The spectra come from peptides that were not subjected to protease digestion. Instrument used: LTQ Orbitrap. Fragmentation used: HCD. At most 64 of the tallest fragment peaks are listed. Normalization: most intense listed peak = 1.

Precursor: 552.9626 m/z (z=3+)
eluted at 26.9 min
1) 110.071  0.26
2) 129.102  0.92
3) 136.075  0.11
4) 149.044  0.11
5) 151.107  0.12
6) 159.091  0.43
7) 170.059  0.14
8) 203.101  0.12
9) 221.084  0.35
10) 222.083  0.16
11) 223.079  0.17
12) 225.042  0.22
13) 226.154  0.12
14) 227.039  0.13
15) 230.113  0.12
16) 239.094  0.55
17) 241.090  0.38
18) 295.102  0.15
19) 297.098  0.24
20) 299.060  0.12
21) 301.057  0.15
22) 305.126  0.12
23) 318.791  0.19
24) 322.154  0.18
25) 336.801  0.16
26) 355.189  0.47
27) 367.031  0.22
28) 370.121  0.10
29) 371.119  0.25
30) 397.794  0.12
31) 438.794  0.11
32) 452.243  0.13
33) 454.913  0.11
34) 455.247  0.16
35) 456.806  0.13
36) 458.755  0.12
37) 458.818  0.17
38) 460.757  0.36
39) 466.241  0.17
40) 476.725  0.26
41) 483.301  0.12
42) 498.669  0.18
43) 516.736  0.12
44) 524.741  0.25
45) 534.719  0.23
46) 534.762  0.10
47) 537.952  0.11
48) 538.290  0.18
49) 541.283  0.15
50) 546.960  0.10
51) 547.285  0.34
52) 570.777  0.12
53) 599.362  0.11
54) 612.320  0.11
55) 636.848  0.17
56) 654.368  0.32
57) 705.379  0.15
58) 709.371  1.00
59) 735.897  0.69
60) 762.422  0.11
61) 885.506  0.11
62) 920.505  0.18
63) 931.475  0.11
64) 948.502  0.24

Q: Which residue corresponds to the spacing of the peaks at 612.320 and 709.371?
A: The two peaks differ by 97.051; this matches proline (P), residue mass 97.053.

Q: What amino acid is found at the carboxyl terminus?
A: Threonine, symbol T.

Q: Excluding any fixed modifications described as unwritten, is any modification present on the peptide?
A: No modification to report.

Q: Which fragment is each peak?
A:
541.283: y4
612.320: y5 +A
709.371: y6 +P
355.189: y6(2+)
455.247: y8(2+) +SL
654.368: y12(2+)
735.897: y13(2+) +Y
948.502: b8
636.848: b11(2+) +PAR
705.379: b12(2+) +H
230.113: y2-H2O
931.475: b8-NH3
466.241: b8-NH3(2+)
322.154: a2
920.505: a8
546.960: parent-H2O(3+)
547.285: parent-NH3(3+)
110.071: immonium H
136.075: immonium Y
159.091: immonium W

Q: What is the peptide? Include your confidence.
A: WYKRGGSLPARHQT
Assignment confidence: 0.99

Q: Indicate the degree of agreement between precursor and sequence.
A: +0.9 ppm, based on a calculated m/z of 552.9621.